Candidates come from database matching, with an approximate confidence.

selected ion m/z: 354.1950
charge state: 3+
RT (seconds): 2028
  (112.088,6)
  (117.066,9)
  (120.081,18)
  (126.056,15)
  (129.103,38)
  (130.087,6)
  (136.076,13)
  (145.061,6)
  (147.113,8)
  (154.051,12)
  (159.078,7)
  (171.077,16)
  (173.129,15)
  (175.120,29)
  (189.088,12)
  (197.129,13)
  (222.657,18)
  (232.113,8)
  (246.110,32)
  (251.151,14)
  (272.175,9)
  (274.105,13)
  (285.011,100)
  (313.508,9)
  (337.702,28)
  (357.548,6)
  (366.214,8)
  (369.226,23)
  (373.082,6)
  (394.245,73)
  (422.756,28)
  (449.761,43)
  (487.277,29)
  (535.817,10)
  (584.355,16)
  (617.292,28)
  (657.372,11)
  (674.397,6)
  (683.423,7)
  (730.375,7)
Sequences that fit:
1. SE(cam)ITELRR (prob. 0.75)
2. (cam)-SEITELRR (prob. 0.15)
The peaks do not settle the modification site.
Protein match: Keratin, type I cytoskeletal 10 (KRT10, P13645)
Precursor neutral mass: 1059.563 Da
Peak identities for the leading candidate: 112.088 -> Imm-R-NH3 | 175.120 -> y1+ | 222.657 -> y3++ | 246.110 -> a2+ | 274.105 -> b2+ | 337.702 -> y5++ | 394.245 -> y6++ | 487.277 -> y7++ | 657.372 -> y5-NH3+ | 674.397 -> y5+

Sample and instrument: The origin of the sample is Homo sapiens. Recorded for this sample: strain: HSkMC; material: skeletal muscle cells; genotype: overexpression of Flag-tagged cFeimin; treatment: adenoviral infection; bait Flag-cFeimin; time: 48 h differentiation; extract: anti-Flag (DYKDDDK) agarose pull-down; fraction: gel region 50-75 kDa. Protein digestion was performed with trypsin. These are HCD spectra acquired on Orbitrap Fusion.